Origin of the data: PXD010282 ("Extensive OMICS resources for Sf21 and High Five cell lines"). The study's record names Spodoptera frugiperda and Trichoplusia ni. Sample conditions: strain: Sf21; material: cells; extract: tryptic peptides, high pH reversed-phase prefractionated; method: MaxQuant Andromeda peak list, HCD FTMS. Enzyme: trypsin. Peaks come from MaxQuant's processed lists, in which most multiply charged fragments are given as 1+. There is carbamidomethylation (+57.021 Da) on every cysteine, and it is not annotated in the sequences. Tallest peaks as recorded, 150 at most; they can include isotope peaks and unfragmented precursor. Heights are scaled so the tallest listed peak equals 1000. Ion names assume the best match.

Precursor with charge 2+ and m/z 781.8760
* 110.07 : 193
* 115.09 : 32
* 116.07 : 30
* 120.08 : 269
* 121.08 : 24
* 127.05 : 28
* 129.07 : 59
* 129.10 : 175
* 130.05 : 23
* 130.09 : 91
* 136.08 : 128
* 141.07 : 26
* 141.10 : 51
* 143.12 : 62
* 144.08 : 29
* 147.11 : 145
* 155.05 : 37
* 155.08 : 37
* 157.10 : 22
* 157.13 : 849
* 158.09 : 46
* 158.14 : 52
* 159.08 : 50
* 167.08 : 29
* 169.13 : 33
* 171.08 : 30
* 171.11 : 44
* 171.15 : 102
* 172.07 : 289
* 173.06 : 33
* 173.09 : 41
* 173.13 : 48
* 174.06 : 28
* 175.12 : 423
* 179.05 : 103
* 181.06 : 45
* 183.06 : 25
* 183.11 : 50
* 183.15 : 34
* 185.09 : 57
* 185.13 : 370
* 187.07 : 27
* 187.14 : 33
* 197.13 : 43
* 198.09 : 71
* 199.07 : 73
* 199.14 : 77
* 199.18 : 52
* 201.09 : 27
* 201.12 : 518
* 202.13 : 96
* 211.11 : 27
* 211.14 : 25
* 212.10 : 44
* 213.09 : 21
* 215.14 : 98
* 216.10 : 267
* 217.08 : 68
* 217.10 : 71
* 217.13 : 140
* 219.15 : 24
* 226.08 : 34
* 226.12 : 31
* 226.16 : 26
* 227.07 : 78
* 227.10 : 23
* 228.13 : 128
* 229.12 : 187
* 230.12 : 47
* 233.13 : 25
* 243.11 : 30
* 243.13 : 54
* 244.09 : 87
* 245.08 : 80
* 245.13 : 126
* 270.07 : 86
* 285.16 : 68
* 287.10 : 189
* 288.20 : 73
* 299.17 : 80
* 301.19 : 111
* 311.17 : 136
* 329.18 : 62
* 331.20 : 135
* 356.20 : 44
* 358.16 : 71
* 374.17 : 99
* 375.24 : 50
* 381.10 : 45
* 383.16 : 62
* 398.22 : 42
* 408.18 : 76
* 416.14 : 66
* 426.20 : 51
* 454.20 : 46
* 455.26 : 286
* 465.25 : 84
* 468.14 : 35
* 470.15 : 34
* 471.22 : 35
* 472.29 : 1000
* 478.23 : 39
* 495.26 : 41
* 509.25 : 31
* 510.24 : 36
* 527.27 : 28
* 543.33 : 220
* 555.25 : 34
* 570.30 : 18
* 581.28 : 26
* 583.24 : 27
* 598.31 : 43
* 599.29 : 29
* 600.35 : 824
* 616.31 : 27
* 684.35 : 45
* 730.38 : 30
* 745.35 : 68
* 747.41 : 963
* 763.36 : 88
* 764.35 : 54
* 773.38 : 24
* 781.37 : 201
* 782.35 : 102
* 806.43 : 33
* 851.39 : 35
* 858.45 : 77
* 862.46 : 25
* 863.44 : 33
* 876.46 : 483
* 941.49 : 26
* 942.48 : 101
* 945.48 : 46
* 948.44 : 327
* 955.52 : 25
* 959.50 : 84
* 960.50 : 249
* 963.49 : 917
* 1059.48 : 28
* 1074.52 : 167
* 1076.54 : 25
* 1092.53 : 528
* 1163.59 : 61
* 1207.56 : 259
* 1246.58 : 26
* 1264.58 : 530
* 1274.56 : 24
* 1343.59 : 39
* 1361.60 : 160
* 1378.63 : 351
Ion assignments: y1 175.12, y2 288.20, y3 375.24, y4 472.29, y5 543.33, y6 600.35, y7 747.41, y8 876.46, y9 963.49, y10 1092.53, y11 1207.56, y12 1264.58, y13 1378.63, b2 185.13, b3 299.17, b4 356.20, b5 471.22, y1-NH3 158.09, y4-NH3 455.26, y7-NH3 730.38, y8-H2O 858.45, y9-H2O 945.48, y10-H2O 1074.52, y12-H2O 1246.58, y13-NH3 1361.60, b5-NH3 454.20, b6-NH3 583.24, a2 157.13, int. GA 129.07, int. NG-CO 144.08, int. PS-CO 157.10, int. PS-H2O 167.08, int. NG 172.07, int. GD 173.06, int. SI-CO 173.13, int. SI-H2O 183.11, int. PS 185.09, int. ES-H2O 199.07, int. SI 201.12, int. ES 217.08, int. GAP 226.12, int. DE-H2O 227.07, int. LN 228.13, int. DE 245.08, int. LNG 285.16, int. NGD 287.10, int. NGDE 416.14, F immonium 120.08, F immonium isotope 121.08, a2 isotope 158.14, int. SI isotope 202.13
Interpretation: ALNGDESEFGAPSIR
Match probability: 99%
Not ruled out: none in contention
Chemical formula: C66H103N19O25 | Calculated mass: 1561.7372 Da | Precursor mass error: +0.1 ppm | Intensity explained: 64% | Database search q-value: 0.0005 | Measured neutral mass: 1561.737 Da | Residues the ladder does not order: A1-L2